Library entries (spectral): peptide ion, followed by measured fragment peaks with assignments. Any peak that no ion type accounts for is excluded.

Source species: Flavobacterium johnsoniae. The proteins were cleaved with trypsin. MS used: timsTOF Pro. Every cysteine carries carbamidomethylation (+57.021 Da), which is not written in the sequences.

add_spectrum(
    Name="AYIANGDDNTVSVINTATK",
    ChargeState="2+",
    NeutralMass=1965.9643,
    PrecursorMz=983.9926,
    masses=[235.109, 348.192, 419.227, 420.243, 516.245, 533.271, 534.289, 573.258, 647.367, 705.324, 746.436, 833.472, 858.425, 932.545, 934.391, 1035.448, 1262.653, 1302.609, 1417.663, 1548.755, 1602.765, 1966.972],
    heights=[4, 10, 9, 4, 3, 9, 30, 2, 13, 2, 11, 25, 4, 5, 3, 2, 4, 2, 2, 5, 11, 100],
    label=["b_2", "b_3", "b_4", "y_4", "b_5-NH3", "b_5", "y_5", "b_6-NH3", "y_6", "b_7", "y_7", "y_8", "y_17-NH3²⁺", "y_9", "b_9", "b_10", "y_12", "b_13-H2O", "y_14-NH3", "y_15", "y_16-NH3", "prec"]
)
Confidence in the match: firm, 99%

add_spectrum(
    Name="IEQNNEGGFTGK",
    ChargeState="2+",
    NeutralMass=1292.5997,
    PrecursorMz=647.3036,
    masses=[305.184, 371.192, 453.702, 517.242, 517.738, 526.246, 566.295, 638.793, 695.322, 809.375, 825.324, 923.413, 1051.469],
    heights=[11, 12, 18, 10, 35, 66, 100, 27, 50, 40, 12, 32, 62],
    label=["y_3", "b_3", "y_9-NH3²⁺", "y_10-H2O²⁺", "y_10-NH3²⁺", "y_10²⁺", "y_6", "prec-NH3²⁺", "y_7", "y_8", "b_8-NH3", "y_9", "y_10"]
)
Confidence in the match: firm, 99%